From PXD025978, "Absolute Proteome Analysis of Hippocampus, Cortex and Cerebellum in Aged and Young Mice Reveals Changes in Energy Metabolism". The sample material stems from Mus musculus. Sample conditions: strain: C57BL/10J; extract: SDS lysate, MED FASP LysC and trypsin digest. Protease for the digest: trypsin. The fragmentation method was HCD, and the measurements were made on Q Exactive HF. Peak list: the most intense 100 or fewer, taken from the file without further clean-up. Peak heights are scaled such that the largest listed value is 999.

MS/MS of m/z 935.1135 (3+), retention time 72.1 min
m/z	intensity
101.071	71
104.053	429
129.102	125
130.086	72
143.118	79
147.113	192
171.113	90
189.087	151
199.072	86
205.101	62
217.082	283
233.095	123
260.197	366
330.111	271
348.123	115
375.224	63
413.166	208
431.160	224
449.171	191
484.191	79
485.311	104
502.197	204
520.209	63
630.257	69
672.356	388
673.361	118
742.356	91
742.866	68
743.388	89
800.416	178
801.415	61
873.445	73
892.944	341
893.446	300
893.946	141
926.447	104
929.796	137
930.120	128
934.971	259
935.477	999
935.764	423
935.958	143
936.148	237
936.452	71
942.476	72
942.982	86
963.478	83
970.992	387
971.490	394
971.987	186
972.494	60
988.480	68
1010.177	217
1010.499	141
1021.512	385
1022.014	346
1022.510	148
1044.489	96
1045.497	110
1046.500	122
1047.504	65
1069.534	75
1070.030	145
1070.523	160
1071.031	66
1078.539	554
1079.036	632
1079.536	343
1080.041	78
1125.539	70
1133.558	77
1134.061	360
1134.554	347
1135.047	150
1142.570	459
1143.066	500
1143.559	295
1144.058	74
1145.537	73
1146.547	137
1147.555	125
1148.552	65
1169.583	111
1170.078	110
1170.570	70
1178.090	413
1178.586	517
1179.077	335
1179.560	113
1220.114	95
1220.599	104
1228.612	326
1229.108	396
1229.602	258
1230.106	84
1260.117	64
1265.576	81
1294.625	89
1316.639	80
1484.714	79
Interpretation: DTMTAQNTGVSTLYRNSYGAPAEDIK
Estimated confidence: 0.99
Close rivals: none
PTMs: none | Formula: C118H187N33O44S | Precursor mass error: +2.0 ppm | Explained intensity: 74% | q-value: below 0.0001 | Organism: Mus musculus | Order not shown by the fragments: D1-T2, S11-L13, Y14-S17, P21-E23
Peaks accounted for: imm Q = 101.071, imm M = 104.053, y1-H2O = 129.102, y1-NH3 = 130.086, y1 = 147.113, a2 = 189.087, b2-H2O = 199.072, internal-TM-CO = 205.101, b2 = 217.082, internal-TM = 233.095, y2 = 260.197, b3-H2O = 330.111, b3 = 348.123, y3 = 375.224, internal-PAED = 413.166, b4-H2O = 431.160, b4 = 449.171, b5-H2O = 502.197, b5 = 520.209, b6-H2O = 630.257, y6 = 672.356, y6 13C = 673.361, y13++ = 742.356, y7 = 743.388, y8 = 800.416, y8 13C = 801.415, y16++ = 892.944, y16++ 13C = 893.446, y16++ 13C2 = 893.946, y17++ = 942.476, y17++ 13C = 942.982, y9 = 963.478, y18++ = 970.992, y18++ 13C = 971.490, y18++ 13C2 = 971.987, y18++ 13C3 = 972.494, y19++ = 1021.512, y19++ 13C = 1022.014, y19++ 13C2 = 1022.510, y20-H2O++ = 1069.534, y20-NH3++ = 1070.030, y20-NH3++ 13C = 1070.523, y20-NH3++ 13C2 = 1071.031, y20++ = 1078.539, y20++ 13C = 1079.036, y20++ 13C2 = 1079.536, y20++ 13C3 = 1080.041, y21-H2O++ = 1133.558, y21-NH3++ = 1134.061, y21-NH3++ 13C = 1134.554, y21-NH3++ 13C2 = 1135.047, y21++ = 1142.570, y21++ 13C = 1143.066, y21++ 13C2 = 1143.559, y21++ 13C3 = 1144.058, y11-H2O = 1146.547, y11-H2O 13C = 1147.555, y11-H2O 13C2 = 1148.552, y22-NH3++ = 1169.583, y22-NH3++ 13C = 1170.078, y22-NH3++ 13C2 = 1170.570, y22++ = 1178.090, y22++ 13C = 1178.586, y23++ = 1228.612, y23++ 13C = 1229.108, y23++ 13C2 = 1229.602, y23++ 13C3 = 1230.106